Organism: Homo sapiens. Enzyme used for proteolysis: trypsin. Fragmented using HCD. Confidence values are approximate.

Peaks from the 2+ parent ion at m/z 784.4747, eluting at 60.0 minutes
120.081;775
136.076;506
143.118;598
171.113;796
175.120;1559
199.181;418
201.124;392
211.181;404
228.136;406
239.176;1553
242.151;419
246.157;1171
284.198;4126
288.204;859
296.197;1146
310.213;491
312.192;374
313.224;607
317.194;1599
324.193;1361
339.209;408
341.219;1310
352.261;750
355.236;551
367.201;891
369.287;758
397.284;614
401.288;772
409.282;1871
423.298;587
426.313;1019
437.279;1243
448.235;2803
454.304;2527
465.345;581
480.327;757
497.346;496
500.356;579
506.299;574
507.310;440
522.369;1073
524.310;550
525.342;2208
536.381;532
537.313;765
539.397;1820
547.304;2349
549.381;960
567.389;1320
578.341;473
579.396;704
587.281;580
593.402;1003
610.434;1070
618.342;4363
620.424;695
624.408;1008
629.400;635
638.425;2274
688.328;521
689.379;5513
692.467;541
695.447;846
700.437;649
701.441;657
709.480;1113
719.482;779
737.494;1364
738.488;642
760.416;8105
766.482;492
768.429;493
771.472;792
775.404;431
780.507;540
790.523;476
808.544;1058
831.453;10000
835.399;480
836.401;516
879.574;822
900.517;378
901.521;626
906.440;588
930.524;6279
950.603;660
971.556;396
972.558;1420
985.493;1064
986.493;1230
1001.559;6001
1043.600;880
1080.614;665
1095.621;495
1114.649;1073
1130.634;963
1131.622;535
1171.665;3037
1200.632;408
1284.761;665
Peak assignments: a2 143.118, b2 171.113, y1 175.120, internal-GLA 242.151, y2 246.157, b3 284.198, y3 317.194, internal-GLAV 341.219, internal-LGLA 355.236, a4 369.287, b4 397.284, y4 448.235, b5 454.304, a6 539.397, y5 547.304, b6-H2O 549.381, b6 567.389, a7 610.434, y6 618.342, b7 638.425, y7 689.379, b8-H2O 719.482, b8 737.494, y8 760.416, b9-H2O 790.523, y9 831.453, b10 879.574, y10 930.524, b11 950.603, y11 1001.559, y12 1114.649, y13 1171.665, y14 1284.761
Best match: GLLLGLAVAAAAVMAAR
Estimated probability: 0.99
Modified residues: none; Elemental formula: C70H126N20O18S; Theoretical neutral mass: 1566.9280 Da; Cleavages seen: 15 of 16; Protein match: Neuferricin (CYB5D2, Q8WUJ1); Organism: Homo sapiens; Precursor neutral mass: 1566.935 Da